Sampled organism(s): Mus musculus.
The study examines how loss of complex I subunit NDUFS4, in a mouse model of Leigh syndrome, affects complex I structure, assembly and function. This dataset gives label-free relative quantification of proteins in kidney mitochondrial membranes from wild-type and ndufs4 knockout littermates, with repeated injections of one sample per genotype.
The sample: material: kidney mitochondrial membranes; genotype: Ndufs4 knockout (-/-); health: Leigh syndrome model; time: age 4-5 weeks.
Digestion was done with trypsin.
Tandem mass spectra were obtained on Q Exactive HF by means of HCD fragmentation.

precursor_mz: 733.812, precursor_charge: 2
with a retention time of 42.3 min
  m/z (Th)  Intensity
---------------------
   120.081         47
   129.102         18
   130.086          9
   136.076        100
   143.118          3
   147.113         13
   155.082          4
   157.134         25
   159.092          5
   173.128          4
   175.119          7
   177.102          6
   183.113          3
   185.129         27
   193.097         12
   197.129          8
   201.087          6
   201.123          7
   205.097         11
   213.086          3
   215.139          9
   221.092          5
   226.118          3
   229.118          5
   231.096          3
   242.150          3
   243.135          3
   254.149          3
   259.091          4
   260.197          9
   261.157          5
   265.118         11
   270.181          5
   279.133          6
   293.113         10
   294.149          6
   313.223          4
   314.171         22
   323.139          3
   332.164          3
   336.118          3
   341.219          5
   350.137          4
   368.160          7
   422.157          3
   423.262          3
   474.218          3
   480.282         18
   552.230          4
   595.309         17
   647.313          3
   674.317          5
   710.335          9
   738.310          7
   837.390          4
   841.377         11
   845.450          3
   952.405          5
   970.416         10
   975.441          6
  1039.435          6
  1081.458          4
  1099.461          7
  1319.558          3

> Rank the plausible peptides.
FGYEEMDN(deam)GYLK [almost certain, 99%]

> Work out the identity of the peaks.
147.11 = y1; 260.20 = y2; 423.26 = y3; 480.28 = y4; 595.31 = y5; 710.34 = y6; 841.38 = y7; 970.42 = y8; 1099.46 = y9; 205.10 = b2; 368.16 = b3; 129.10 = y1-18; 130.09 = y1-17; 952.41 = y8-18; 1081.46 = y9-18; 177.10 = a2; 193.10 = int. GY-28; 221.09 = int. GY; 231.10 = int. EE-28; 259.09 = int. EE; 265.12 = int. YE-28; 293.11 = int. YE; 336.12 = int. N(deam)GY; 350.14 = int. GYE; 422.16 = int. YEE; 120.08 = Imm-F; 136.08 = Imm-Y

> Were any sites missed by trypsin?
No, none.